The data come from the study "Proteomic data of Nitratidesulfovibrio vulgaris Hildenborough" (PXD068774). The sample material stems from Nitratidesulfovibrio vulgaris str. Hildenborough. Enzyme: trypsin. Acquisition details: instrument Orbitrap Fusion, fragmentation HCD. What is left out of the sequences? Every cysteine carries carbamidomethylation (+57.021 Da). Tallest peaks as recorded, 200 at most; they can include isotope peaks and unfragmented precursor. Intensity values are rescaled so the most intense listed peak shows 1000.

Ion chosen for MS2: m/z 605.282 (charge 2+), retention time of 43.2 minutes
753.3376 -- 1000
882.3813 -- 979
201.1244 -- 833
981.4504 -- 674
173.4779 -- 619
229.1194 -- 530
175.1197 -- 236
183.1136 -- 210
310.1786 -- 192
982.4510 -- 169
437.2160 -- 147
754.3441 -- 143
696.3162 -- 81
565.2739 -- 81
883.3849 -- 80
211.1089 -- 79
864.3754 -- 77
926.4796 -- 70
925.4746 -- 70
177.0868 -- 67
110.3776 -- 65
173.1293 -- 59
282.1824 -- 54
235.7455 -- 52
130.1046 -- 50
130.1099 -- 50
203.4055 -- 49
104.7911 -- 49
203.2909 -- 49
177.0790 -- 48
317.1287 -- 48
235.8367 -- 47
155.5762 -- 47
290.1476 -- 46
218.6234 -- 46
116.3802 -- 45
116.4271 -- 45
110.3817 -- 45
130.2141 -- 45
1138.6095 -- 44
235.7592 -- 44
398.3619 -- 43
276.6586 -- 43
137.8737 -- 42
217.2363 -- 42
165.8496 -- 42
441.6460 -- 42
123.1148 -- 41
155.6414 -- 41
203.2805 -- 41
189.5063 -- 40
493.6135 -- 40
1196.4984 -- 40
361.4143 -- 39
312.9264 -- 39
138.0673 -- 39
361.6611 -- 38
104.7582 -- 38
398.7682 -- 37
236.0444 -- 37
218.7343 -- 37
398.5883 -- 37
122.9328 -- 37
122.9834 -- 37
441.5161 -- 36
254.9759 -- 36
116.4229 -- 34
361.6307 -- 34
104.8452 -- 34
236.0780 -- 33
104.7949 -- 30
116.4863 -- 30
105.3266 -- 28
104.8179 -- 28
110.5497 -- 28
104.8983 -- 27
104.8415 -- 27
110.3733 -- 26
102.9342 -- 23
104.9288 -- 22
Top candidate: EVVEGMQFDR
Probability: 99%
Next best: none
Share of listed intensity explained: 62% | Backbone bonds with an ion: 8 of 9 | Precursor neutral mass: 1208.549 Da | Residues whose order the peaks leave open: E1-V2
Fragment assignments:
175.1197,y1
290.1476,y2
437.2160,y3
565.2739,y4
696.3162,y5
753.3376,y6
882.3813,y7
981.4504,y8
229.1194,b2
864.3754,y7-H2O
211.1089,b2-H2O
310.1786,b3-H2O
201.1244,a2
317.1287,GMQ internal
754.3441,y6 M+1
883.3849,y7 M+1
982.4510,y8 M+1